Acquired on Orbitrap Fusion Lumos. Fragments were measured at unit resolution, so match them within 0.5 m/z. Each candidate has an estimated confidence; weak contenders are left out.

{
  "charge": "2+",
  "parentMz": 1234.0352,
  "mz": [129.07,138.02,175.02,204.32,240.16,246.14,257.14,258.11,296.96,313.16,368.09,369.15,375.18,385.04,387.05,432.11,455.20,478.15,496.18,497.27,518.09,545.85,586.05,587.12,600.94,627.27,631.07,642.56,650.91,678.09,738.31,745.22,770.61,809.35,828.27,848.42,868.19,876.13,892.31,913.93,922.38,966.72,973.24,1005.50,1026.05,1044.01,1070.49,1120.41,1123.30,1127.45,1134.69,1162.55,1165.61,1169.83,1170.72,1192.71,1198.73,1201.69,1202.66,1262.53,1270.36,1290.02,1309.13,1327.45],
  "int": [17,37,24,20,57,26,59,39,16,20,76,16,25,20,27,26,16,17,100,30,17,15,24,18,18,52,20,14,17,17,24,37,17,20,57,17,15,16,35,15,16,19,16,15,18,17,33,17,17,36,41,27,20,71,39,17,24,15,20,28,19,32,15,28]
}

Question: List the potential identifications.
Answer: {"[Gln->pyro-Glu]-QQQQMEQEKQELM[Oxidation]ASM[Oxidation]EEAR": 0.90, "[Gln->pyro-Glu]-QQQQM[Oxidation]EQEKQELMASM[Oxidation]EEAR": 0.05}
Positional isomers that this scan does not fully resolve.

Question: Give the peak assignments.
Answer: y1 (175.02) | y2 (246.14) | y3 (375.18) | y7 (809.35) | b2 (240.16) | b3 (368.09) | b4 (496.18) | b5 (627.27) | b4-H2O (478.15) | y6 or b6-H2O (738.31) | b3+i (369.15) | b4+i (497.27)